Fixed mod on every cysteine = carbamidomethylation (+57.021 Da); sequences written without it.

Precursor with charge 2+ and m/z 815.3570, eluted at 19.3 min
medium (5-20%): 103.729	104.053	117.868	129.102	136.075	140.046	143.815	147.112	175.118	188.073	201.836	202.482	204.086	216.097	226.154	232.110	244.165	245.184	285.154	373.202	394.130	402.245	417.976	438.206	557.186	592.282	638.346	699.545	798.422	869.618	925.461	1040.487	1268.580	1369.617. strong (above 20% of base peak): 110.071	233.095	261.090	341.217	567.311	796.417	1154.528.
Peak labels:
104.053 imm(M)
129.102 y1-H2O
147.112 y1
216.097 int. TN
226.154 y2-H2O
233.095 a2
244.165 y2
261.090 b2
341.217 y3
567.311 y5
638.346 y6
796.417 y8
925.461 y9
1040.487 y10
1154.528 y11
1268.580 y12
1369.617 y13
Candidate peptides:
#1 METNNDESAAPEPPK [99%]
Elemental formula: C66H104N18O28S
Measured neutral mass: 1628.699 Da
Order not fixed by the main ion series: M1-E2, S8-A9, P11-E12

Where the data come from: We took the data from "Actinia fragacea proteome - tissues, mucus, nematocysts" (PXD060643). Biological source: Actinia fragacea. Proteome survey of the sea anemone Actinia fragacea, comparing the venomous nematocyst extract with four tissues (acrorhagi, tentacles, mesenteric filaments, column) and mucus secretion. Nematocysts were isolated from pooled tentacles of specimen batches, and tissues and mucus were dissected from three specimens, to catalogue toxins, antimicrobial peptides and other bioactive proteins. Digestion was done with trypsin. Instrument: Q Exactive HF.